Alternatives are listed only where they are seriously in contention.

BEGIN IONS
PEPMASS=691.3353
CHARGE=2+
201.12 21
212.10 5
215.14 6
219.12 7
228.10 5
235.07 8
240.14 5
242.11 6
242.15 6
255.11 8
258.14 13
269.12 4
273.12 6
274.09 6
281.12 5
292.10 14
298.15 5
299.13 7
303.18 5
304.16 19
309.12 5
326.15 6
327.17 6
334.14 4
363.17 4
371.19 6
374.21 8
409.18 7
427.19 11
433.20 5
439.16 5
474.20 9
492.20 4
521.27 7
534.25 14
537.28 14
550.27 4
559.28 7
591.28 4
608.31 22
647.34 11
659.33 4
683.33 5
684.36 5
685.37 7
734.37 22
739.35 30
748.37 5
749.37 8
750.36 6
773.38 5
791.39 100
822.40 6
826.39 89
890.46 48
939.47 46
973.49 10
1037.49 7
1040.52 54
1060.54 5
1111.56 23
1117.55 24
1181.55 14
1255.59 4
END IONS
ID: SLGSM[+15.9949]VGSLTEER
Chance of being right: 99%
Runners-up: -
Modified residues: oxidation on M5; Formula: C55H96N16O23S; Monoisotopic mass: 1380.6555 Da; Precursor error: +0.4 ppm; Matched intensity: 40%; Cleavages seen: 10 of 12; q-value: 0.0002; Observed mass: 1380.656 Da; Specificity: one end was not made by the enzyme
Ions assigned: y7 791.39, y8 890.46, y11-CH4SO 1117.55, y6 734.37, b2 201.12, y2 304.16, y4 534.25, y11 1181.55, b3 258.14, y5 647.34, y9-CH4SO 973.49, b5-H2O 474.20, y9 1037.49, b4-H2O 327.17, y3 433.20, y7-H2O 773.38, precursor-CH4SO^2 659.33, b6 591.28, internal-SM[+15.9949]V 334.14

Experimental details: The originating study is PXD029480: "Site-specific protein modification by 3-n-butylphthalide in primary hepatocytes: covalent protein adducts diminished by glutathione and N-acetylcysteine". Taxonomy: Rattus norvegicus. The protease used was trypsin. The measurements were made on Q Exactive HF-X.